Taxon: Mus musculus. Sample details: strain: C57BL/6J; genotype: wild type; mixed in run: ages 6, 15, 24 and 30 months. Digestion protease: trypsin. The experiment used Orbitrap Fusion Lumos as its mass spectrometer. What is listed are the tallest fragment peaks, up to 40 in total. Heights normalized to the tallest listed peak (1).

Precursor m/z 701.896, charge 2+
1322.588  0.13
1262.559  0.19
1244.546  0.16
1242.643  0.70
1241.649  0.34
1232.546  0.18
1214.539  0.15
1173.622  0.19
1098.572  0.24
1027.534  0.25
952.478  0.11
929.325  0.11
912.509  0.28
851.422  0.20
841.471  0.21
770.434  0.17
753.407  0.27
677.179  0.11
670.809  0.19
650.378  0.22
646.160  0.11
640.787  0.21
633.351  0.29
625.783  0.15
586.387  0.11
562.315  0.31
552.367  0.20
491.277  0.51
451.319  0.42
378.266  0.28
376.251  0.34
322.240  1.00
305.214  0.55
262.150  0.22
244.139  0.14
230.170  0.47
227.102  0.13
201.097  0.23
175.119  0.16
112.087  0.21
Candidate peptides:
1. [TMTpro]-ADAAW[Dioxidation]TK[TMTpro] [0.90]
Modifications: a TMTpro tag on the N-terminus, dioxidation on W5 and a TMTpro tag on K7; Theoretical neutral mass: 1401.7749 Da; Intensity explained: 38%; Cleavages seen: 6 of 6; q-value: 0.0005; Species: Mus musculus; Precursor neutral mass: 1401.777 Da
Annotated peaks:
1322.588  0.13 unknown
1262.559  0.19 unknown
1244.546  0.16 unknown
1242.643  0.70 unknown
1241.649  0.34 unknown
1232.546  0.18 unknown
1214.539  0.15 unknown
1173.622  0.19 unknown
1098.572  0.24 unknown
1027.534  0.25 y6
952.478  0.11 unknown
929.325  0.11 unknown
912.509  0.28 y5
851.422  0.20 b5
841.471  0.21 y4
770.434  0.17 y3
753.407  0.27 y3-NH3
677.179  0.11 unknown
670.809  0.19 unknown
650.378  0.22 unknown
646.160  0.11 unknown
640.787  0.21 unknown
633.351  0.29 b4
625.783  0.15 unknown
586.387  0.11 unknown
562.315  0.31 b3
552.367  0.20 y2
491.277  0.51 b2
451.319  0.42 y1
378.266  0.28 unknown
376.251  0.34 b1
322.240  1.00 unknown
305.214  0.55 tag ion
262.150  0.22 unknown
244.139  0.14 unknown
230.170  0.47 unknown
227.102  0.13 unknown
201.097  0.23 unknown
175.119  0.16 unknown
112.087  0.21 unknown